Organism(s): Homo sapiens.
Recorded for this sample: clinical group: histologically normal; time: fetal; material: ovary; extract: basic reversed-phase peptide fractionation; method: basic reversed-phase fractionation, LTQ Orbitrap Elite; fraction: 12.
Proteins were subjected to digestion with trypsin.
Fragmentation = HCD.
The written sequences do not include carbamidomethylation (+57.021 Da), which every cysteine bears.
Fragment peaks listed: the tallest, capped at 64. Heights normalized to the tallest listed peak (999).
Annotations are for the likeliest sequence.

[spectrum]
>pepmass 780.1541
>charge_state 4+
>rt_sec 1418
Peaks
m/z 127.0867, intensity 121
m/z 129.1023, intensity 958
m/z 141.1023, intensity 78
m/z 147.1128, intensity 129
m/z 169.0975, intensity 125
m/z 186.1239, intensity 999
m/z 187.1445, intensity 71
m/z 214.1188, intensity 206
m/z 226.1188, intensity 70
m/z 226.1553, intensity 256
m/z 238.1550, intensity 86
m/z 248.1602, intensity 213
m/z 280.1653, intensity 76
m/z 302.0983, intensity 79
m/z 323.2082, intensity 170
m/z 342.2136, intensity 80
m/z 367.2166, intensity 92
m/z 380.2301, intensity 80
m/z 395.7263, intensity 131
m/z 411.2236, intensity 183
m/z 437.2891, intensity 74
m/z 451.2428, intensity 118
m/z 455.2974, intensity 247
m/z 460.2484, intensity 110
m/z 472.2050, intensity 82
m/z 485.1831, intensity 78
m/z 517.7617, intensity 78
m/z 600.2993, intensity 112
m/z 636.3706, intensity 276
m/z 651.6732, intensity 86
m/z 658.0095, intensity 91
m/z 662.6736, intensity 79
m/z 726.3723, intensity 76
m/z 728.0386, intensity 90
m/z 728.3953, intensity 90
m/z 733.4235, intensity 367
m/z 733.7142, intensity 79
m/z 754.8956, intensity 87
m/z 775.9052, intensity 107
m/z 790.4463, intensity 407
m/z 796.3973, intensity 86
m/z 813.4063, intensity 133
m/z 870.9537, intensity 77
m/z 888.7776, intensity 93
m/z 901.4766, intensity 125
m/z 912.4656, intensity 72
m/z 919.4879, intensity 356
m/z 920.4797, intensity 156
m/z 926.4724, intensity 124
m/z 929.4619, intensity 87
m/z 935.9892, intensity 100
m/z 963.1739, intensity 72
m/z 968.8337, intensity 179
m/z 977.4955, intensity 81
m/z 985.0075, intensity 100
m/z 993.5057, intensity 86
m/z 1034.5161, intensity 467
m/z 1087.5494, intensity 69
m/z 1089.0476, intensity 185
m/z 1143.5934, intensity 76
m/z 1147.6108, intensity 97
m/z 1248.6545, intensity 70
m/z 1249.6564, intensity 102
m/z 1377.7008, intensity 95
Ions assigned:
147.11	y1
248.16	y2
411.22	y3
636.37	y5
733.42	y6
367.22	y6^2+
790.45	y7
395.73	y7^2+
919.49	y8
460.25	y8^2+
1034.52	y9
517.76	y9^2+
1248.65	y11
1377.70	y12
1089.05	y19^2+
726.37	y19^3+
968.83	y25^3+
214.12	b2
342.21	b3
455.30	b4
813.41	b7
870.95	b15^2+
733.71	b19^3+
129.10	y1-18
901.48	y8-18
451.24	y8-18^2+
437.29	b4-18
926.47	b16-18^2+
977.50	b17-17^2+
186.12	a2
775.91	prec-17^4+
226.16	internal KP
302.10	internal DEG
323.21	internal PPK
380.23	internal GPPK
472.21	internal LNED
1249.66	y11 iso1
Candidate peptides:
1. NVKLNEDKPKETKSEETLDEGPPKYTK (99%)
Formula: C135H221N35O49
Precursor mass error: -0.1 ppm
Cleavages seen: 15 of 26
Source protein: Peptidyl-prolyl cis-trans isomerase FKBP3 (FKBP3, Q00688)
Neutral mass: 3116.587 Da
Order taken from the database: N1-V2, N5-D7, P9-E15, T17-L18, P23-K24